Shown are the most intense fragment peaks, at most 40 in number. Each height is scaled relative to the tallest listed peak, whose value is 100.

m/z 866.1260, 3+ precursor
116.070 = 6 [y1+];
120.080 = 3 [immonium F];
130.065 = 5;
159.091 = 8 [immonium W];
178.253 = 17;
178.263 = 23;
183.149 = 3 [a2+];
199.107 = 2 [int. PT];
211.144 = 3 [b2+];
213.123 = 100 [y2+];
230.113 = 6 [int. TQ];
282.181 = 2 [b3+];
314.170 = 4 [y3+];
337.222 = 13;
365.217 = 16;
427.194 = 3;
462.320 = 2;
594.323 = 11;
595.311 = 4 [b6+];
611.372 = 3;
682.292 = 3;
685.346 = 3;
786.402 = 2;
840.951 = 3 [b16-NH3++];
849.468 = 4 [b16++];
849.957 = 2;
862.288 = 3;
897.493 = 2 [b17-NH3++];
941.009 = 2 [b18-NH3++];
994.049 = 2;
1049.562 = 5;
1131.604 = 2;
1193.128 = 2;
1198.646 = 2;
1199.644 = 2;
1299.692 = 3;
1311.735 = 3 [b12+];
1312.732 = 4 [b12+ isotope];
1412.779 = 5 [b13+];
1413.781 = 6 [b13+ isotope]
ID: IPAPTDLKFTQVTPTSLSAQWTPP
Confidence in the match: 90%
Alternative assignments: nothing close
Precursor mass error: -0.9 ppm
Cleavages seen: 9 of 23
Precursor neutral mass: 2595.356 Da

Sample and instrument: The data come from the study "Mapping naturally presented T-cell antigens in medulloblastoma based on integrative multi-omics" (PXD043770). Sampled organism(s): Homo sapiens. Experimental condition: material: brain tumor tissue; clinical group: medulloblastoma; extract: HLA class II immunoprecipitation (Tü39 and L243). Peptides analyzed as is, no protease digest. For these measurements the instrument was Orbitrap Fusion Lumos and fragmentation was done by HCD.